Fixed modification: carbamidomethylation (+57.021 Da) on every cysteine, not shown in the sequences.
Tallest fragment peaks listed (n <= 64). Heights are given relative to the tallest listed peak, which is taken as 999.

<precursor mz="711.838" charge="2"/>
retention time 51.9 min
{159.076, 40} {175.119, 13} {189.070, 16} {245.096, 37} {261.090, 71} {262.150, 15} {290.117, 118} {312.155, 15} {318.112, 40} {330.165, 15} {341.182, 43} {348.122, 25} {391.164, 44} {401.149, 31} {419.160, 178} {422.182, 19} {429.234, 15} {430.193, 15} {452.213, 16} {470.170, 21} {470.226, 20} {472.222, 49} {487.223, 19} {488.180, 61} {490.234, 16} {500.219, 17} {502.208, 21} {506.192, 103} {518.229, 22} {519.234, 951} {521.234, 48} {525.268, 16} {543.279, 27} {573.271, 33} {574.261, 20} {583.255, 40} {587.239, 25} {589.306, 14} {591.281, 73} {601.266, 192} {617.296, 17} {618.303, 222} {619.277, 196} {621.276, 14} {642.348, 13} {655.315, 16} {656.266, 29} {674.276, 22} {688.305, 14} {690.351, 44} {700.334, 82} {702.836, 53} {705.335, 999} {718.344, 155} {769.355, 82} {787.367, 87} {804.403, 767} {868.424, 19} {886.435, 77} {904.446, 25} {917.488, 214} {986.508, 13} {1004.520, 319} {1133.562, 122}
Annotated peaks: y1 (175.119), y2 (262.150), y3 (422.182), y4 (519.234), y5 (618.303), y6 (705.335), y7 (804.403), y8 (917.488), y9 (1004.520), y10 (1133.562), b2 (159.076), b3 (290.117), b4 (419.160), b5 (506.192), b6 (619.277), b7 (718.344), b9 (904.446), y4-NH3 (502.208), y6-NH3 (688.305), y9-H2O (986.508), b4-H2O (401.149), b5-H2O (488.180), b6-H2O (601.266), b7-H2O (700.334), b8-H2O (787.367), b9-H2O (886.435), a4 (391.164), a6 (591.281), a7 (690.351), parent-H2O²⁺ (702.836), int GM (189.070), int ME (261.090), int ESL-H2O (312.155), int GME (318.112), int ESL (330.165), int MES (348.122), int ESLV (429.234)
Proposed sequence: TGMESLVSVPCSR (confident)
PTMs: only the fixed ones | Theoretical neutral mass: 1421.6643 Da | Matched intensity: 88% | Cleavages seen: 11 of 12 | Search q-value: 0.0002

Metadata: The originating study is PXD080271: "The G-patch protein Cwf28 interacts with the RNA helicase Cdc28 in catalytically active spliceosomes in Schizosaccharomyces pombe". The sample was prepared from Schizosaccharomyces pombe. The sample: strain: h- cwf28-TAP::KanMX4; genotype: Cwf28 C-terminally TAP-tagged; material: tandem affinity purification eluate from cells; treatment: bait: Cwf28-TAP; medium: YE + 5S, 32 °C; extract: tandem affinity purification, tryptic digest. The enzyme used for digestion was trypsin. Instrument: LTQ Orbitrap Elite; fragmentation: HCD.